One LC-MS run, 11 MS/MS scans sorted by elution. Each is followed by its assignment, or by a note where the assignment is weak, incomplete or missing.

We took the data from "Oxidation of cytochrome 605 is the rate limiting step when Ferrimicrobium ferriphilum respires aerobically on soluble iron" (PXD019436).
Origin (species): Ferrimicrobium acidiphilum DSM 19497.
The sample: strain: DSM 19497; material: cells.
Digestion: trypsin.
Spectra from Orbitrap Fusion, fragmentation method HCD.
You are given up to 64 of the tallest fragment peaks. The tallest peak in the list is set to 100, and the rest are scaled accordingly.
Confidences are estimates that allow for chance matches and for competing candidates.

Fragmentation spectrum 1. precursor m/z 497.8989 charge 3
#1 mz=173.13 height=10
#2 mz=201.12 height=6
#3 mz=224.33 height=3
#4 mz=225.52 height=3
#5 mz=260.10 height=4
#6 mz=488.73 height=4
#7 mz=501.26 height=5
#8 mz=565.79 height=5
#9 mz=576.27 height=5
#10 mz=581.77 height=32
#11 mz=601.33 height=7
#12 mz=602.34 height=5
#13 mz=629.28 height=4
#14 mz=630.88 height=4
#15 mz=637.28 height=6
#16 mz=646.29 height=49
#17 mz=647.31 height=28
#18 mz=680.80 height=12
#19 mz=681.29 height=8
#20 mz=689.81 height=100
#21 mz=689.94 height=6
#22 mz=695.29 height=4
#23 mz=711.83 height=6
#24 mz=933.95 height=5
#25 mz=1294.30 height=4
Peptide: LSEWRDQ[+0.9840]GSAGER (confidence 85%)
Error: -0.1 ppm | Explained intensity: 72% | Order not fixed by the main ion series: R5-Q7, G8-R13
Peak annotations: 576.27 is y6, 488.73 is y9(2+), 581.77 is y10(2+), 646.29 is y11(2+), 689.81 is y12(2+), 201.12 is b2, 637.28 is y11-H2O(2+), 680.80 is y12-H2O(2+), 681.29 is y12-NH3(2+), 173.13 is a2

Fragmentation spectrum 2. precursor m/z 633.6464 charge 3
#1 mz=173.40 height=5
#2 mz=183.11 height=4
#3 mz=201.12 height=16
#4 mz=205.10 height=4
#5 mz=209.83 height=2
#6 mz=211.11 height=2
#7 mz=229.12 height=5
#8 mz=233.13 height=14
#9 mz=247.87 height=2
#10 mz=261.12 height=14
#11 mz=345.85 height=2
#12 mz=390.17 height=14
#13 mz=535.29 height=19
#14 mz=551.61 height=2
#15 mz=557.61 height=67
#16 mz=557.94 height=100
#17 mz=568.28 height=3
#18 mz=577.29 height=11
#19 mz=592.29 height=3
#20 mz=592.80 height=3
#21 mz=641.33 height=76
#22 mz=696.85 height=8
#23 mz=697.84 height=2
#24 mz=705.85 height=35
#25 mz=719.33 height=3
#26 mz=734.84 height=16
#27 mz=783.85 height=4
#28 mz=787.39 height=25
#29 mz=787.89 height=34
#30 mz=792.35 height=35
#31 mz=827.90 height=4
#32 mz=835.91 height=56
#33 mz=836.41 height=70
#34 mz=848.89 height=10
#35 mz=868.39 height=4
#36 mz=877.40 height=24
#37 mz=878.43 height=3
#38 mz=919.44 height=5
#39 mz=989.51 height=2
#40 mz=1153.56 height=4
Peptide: EVPYEPDAGVGDRELPR (confidence 90%)
Error: +0.2 ppm | Explained intensity: 74% | Specificity: one end was not made by the enzyme | Order not fixed by the main ion series: E1-V2, P6-D7, A8-R17
Peak annotations: 535.29 is y10(2+), 641.33 is y12(2+), 705.85 is y13(2+), 787.39 is y14(2+), 835.91 is y15(2+), 557.61 is y15(3+), 229.12 is b2, 696.85 is y13-H2O(2+), 211.11 is b2-H2O, 201.12 is a2, 390.17 is internal PYE, 557.94 is y15(3+) 13C, 787.89 is y14(2+) 13C, 836.41 is y15(2+) 13C

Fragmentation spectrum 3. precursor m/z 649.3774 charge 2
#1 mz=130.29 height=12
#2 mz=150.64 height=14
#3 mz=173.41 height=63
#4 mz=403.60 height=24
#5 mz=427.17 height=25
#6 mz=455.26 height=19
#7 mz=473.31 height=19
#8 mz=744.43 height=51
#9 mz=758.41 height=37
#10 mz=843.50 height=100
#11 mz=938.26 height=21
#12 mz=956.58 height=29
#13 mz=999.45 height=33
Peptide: GAVNIVQ[+0.9840]AAGLVGK (confidence 85%)
Error: +0.1 ppm | Explained intensity: 49% | Order not fixed by the main ion series: G1-N4, Q7-A9, G10-K14
Peak annotations: 473.31 is y5, 744.43 is y8, 843.50 is y9, 956.58 is y10, 455.26 is b5

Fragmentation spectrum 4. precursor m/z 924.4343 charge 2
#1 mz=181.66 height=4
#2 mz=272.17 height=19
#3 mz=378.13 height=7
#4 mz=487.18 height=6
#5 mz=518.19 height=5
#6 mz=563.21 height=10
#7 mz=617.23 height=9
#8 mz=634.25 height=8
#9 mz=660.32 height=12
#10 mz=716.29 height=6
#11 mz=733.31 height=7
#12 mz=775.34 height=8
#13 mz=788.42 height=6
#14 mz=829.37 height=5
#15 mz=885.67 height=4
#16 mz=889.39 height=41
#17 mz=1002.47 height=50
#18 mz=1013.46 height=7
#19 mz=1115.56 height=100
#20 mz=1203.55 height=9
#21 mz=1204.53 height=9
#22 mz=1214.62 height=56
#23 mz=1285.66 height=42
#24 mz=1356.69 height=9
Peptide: FDDNAAVLINDQMQ[+0.9840]PR (confidence 55%); alternatively FDDNAAVLINDQ[+0.9840]MQPR (confidence 45%)
These differ only in where the modification sits.
Peak annotations under the best match: 272.17 is y2, 660.32 is y5, 775.34 is y6, 889.39 is y7, 1002.47 is y8, 1115.56 is y9, 1214.62 is y10, 1285.66 is y11, 1356.69 is y12, 378.13 is b3, 563.21 is b5, 634.25 is b6, 617.23 is b6-NH3, 716.29 is b7-NH3, 829.37 is b8-NH3

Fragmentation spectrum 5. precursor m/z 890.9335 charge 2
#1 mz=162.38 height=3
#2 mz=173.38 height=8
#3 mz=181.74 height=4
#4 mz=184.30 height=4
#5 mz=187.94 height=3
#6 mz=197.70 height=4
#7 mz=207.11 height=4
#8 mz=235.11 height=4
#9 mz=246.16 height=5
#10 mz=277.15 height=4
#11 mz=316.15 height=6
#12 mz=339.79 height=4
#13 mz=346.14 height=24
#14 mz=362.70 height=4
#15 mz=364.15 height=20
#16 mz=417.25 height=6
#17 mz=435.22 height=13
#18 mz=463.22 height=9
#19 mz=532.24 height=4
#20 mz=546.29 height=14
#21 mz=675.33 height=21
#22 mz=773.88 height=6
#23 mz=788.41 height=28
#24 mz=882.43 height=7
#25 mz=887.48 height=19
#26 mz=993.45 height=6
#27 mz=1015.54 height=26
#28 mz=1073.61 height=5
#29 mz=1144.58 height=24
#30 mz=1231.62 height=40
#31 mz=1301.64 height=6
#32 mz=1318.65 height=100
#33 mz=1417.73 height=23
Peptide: FSEVSSQ[+0.9840]QVLEELER (confidence 98%)
Error: -0.1 ppm | Explained intensity: 87% | Order not fixed by the main ion series: F1-S2, L13-R15
Peak annotations: 417.25 is y3, 546.29 is y4, 675.33 is y5, 788.41 is y6, 887.48 is y7, 1015.54 is y8, 1144.58 is y9, 1231.62 is y10, 1318.65 is y11, 1417.73 is y12, 773.88 is y13(2+), 235.11 is b2, 364.15 is b3, 463.22 is b4, 993.45 is b9, 346.14 is b3-H2O, 532.24 is b5-H2O, 207.11 is a2, 435.22 is a4, 316.15 is internal SEV

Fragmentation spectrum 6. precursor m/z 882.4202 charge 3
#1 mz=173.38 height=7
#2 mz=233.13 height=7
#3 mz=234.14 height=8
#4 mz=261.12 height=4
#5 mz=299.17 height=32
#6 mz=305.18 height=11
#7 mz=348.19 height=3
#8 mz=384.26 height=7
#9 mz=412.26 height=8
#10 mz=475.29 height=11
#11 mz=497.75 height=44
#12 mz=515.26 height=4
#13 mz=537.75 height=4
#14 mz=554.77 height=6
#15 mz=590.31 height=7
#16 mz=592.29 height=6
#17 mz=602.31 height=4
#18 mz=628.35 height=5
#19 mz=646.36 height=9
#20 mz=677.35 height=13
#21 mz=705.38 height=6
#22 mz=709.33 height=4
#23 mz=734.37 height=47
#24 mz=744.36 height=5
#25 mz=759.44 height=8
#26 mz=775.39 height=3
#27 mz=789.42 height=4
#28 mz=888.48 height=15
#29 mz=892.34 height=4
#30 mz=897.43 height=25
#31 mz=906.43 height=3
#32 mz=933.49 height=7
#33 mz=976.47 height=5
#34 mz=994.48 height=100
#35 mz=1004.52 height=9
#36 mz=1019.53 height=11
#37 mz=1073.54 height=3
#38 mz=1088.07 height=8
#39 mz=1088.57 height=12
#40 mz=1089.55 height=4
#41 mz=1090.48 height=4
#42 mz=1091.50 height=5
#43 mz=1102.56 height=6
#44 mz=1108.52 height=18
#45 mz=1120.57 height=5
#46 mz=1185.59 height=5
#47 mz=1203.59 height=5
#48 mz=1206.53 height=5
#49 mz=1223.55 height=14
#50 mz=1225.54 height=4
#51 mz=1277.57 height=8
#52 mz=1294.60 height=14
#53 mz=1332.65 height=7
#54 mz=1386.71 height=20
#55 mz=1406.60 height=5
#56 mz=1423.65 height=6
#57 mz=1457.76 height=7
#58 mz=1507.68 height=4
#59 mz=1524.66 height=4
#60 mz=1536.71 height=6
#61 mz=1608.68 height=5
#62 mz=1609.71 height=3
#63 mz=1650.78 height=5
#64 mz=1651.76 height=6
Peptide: IGQISFLEMTTEADNPYGSDGLASK at M+1 (confidence 99%)
Explained intensity: 76% | Order not fixed by the main ion series: I1-Q3, S5-F6, G21-L22, S24-K25
Peak annotations: 234.14 is y2, 305.18 is y3, 475.29 is y5, 590.31 is y6, 677.35 is y7, 734.37 is y8, 897.43 is y9, 994.48 is y10, 497.75 is y10(2+), 1108.52 is y11, 554.77 is y11(2+), 1223.55 is y12, 1294.60 is y13, 1423.65 is y14, 299.17 is b3, 412.26 is b4, 646.36 is b6, 759.44 is b7, 888.48 is b8, 1019.53 is b9, 1120.57 is b10, 1536.71 is b14, 1650.78 is b15, 976.47 is y10-H2O, 1091.50 is y11-NH3, 1206.53 is y12-NH3, 1277.57 is y13-NH3, 1406.60 is y14-NH3, 628.35 is b6-H2O, 1102.56 is b10-H2O, 1203.59 is b11-H2O, 1332.65 is b12-H2O, 384.26 is a4, 233.13 is internal PY-CO, 261.12 is internal PY, 348.19 is internal ISF

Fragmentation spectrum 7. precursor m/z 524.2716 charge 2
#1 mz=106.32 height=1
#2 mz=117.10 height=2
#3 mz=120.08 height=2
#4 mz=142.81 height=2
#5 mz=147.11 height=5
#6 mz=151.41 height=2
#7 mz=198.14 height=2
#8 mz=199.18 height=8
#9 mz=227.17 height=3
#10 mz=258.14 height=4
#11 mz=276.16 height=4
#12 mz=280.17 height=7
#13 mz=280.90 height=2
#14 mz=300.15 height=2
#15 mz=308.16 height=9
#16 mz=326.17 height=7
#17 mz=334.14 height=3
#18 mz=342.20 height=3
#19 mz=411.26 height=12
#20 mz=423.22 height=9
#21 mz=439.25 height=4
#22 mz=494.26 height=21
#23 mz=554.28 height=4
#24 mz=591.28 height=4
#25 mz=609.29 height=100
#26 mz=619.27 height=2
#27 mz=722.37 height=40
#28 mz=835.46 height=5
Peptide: VPEDIAVTGF (confidence 35%)
Peak annotations: 423.22 is y4, 494.26 is y5, 722.37 is y7, 326.17 is b3, 554.28 is b5, 308.16 is b3-H2O, 258.14 is internal VTG, 300.15 is internal DIA, 120.08 is Imm-F

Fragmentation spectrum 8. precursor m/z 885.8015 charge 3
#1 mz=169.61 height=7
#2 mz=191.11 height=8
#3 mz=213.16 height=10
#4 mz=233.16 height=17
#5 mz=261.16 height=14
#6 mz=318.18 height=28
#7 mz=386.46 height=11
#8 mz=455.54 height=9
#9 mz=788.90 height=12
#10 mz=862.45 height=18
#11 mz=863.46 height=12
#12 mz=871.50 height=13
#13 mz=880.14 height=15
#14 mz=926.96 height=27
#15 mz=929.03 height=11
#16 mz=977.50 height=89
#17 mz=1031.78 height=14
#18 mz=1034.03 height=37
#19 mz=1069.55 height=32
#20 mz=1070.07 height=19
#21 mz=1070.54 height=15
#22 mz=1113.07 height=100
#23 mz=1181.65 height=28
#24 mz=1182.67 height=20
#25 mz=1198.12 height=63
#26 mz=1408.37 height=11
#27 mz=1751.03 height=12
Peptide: FLGLSALTEFSGGGHPAAAAVIGPTTGR (confidence 90%)
Error: +0.4 ppm | Explained intensity: 77% | Specificity: one end was not made by the enzyme | Order not fixed by the main ion series: F1-L2, S11-H15, P16-A19, A20-R28
Peak annotations: 871.50 is y9, 1181.65 is y13, 788.90 is y18(2+), 862.45 is y19(2+), 926.96 is y20(2+), 977.50 is y21(2+), 1034.03 is y22(2+), 1069.55 is y23(2+), 1113.07 is y24(2+), 1198.12 is y26(2+), 261.16 is b2, 318.18 is b3, 233.16 is a2, 880.14 is precursor-NH3(3+), 213.16 is internal VI

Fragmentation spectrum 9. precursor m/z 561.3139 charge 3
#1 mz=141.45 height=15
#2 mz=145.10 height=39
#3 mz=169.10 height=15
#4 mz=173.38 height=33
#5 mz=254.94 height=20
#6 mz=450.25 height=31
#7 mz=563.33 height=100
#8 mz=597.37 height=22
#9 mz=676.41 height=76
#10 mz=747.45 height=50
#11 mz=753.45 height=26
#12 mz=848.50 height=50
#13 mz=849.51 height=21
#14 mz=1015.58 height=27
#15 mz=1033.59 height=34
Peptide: TALSYIGQTAILQFR (confidence 90%)
Error: -0.0 ppm | Explained intensity: 73% | Order not fixed by the main ion series: T1-I6, G7-Q8, Q13-R15
Peak annotations: 450.25 is y3, 563.33 is y4, 676.41 is y5, 747.45 is y6, 848.50 is y7, 1033.59 is y9, 1015.58 is y9-H2O, 145.10 is a2

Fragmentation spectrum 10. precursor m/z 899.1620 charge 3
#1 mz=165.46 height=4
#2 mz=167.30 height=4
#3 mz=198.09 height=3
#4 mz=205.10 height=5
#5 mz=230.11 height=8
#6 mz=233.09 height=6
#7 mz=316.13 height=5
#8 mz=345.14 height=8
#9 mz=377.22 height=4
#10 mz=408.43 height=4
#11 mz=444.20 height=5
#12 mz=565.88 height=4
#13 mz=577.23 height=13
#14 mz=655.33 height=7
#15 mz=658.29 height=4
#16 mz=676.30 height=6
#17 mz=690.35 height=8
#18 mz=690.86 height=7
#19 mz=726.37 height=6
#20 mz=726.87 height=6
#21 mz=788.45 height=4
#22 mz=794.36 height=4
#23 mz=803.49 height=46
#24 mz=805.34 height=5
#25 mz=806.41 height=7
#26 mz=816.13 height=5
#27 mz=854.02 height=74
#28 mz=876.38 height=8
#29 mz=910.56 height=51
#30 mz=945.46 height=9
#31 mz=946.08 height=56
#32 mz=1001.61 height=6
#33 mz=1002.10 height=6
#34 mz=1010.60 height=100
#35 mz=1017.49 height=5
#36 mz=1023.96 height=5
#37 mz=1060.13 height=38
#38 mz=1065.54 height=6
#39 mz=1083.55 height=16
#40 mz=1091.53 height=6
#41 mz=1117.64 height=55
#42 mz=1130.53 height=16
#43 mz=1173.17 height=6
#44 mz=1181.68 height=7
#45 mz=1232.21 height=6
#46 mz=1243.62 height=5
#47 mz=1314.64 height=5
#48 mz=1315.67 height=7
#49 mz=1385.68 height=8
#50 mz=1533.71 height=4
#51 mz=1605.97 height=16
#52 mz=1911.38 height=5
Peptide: MTTQDVEAITPQ[+0.9840]SLINIRPVVAAVK (confidence 45%); alternatively MTTQDVEAITPQSLIN[+0.9840]IRPVVAAVK (confidence 35%)
These differ only in where the modification sits.
Peak annotations under the best match: 1605.97 is y15, 803.49 is y15(2+), 854.02 is y16(2+), 910.56 is y17(2+), 946.08 is y18(2+), 1010.60 is y19(2+), 1060.13 is y20(2+), 1117.64 is y21(2+), 1181.68 is y22(2+), 1232.21 is y23(2+), 233.09 is b2, 577.23 is b5, 676.30 is b6, 805.34 is b7, 876.38 is b8, 1002.10 is y19-NH3(2+), 1173.17 is y22-NH3(2+), 316.13 is b3-H2O, 658.29 is b6-H2O, 205.10 is a2, 230.11 is internal TQ, 345.14 is internal TQD

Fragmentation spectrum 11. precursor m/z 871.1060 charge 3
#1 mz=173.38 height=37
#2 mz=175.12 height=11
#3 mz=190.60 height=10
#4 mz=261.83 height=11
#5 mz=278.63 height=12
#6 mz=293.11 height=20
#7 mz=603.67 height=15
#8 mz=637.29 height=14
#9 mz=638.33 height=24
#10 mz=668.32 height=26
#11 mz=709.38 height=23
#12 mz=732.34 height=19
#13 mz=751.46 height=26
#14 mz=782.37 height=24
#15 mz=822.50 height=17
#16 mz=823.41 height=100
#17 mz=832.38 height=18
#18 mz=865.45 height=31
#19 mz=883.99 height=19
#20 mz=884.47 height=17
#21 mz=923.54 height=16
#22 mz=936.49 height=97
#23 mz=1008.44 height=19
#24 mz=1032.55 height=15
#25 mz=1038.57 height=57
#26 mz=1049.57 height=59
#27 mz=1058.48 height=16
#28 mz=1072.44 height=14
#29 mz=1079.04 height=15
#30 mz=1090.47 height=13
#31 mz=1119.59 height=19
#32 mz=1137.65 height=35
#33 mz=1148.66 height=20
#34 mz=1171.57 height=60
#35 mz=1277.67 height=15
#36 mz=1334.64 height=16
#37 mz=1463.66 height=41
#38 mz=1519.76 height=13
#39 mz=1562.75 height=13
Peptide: VVGEAPEGFDGLYEVLLNAQTYAR (confidence 90%)
Error: -0.2 ppm | Explained intensity: 49% | Specificity: one end was not made by the enzyme | Order not fixed by the main ion series: V1-G11, N18-A19, Q20-A23
Peak annotations: 175.12 is y1, 638.33 is y5, 823.41 is y7, 936.49 is y8, 1049.57 is y9, 1148.66 is y10, 1277.67 is y11, 1058.48 is b11, 1171.57 is b12, 1334.64 is b13, 1463.66 is b14, 1562.75 is b15, 1032.55 is y9-NH3, 293.11 is internal YE